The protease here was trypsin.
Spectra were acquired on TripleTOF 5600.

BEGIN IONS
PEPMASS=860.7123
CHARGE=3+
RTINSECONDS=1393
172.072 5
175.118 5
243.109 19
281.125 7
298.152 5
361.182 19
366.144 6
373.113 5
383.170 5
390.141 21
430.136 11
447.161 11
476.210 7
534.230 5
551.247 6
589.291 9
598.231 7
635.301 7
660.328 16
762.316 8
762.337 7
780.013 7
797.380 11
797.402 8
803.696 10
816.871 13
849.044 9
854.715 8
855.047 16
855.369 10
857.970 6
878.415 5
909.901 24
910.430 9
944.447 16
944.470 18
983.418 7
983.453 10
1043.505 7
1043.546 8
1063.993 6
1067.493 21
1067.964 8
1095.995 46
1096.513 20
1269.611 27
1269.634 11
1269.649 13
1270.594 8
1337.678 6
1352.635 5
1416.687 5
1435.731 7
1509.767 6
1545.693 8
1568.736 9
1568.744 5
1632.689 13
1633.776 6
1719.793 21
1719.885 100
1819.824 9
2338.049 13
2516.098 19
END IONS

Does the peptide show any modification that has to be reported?
Yes, as follows: oxidation on M4 and oxidation on M12.

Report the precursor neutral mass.
Neutral mass = 3 × (m/z − 1.00728) = 2579.115 Da.

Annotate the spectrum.
1095.995 [y19(2+)] | 1269.611 [y11] | 909.901 [y15(2+)] | 390.141 [b4] | 1067.493 [y18(2+)] | 1096.513 [y19(2+) M+1] | 243.109 [b3] | 361.182 [y3] | 855.047 [p-17(3+)] | 660.328 [y6] | 944.447 [y8] | 816.871 [y14(2+)] | 2338.049 [y20] | 1632.689 [y14] | 447.161 [b5] | 797.380 [y7] | 430.136 [b5-17] | 983.453 [y16(2+)] | 855.369 [p-17(3+) M+1] | 803.696 [y21(3+)] | 589.291 [y5] | 1568.736 [y14-64] | 1043.546 [y9] | 1270.594 [y11 M+1] | 762.316 [b8] | 1545.693 [y13] | 854.715 [p-18(3+)] | 476.210 [y4] | 635.301 [y11(2+)] | 598.231 [b7-17] | 780.013 [y20(3+)] | 1063.993 [y19-64(2+)] | 551.247 [b7-64] | 172.072 [b2] | 373.113 [b4-17] | 175.118 [y1] | 1416.687 [y12] | 383.170 [b5-64] | 1352.635 [y12-64]

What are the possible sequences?
GNAM[Oxidation]GPAFWSEM[Oxidation]PEVFHALDADR
Posterior probability: 0.99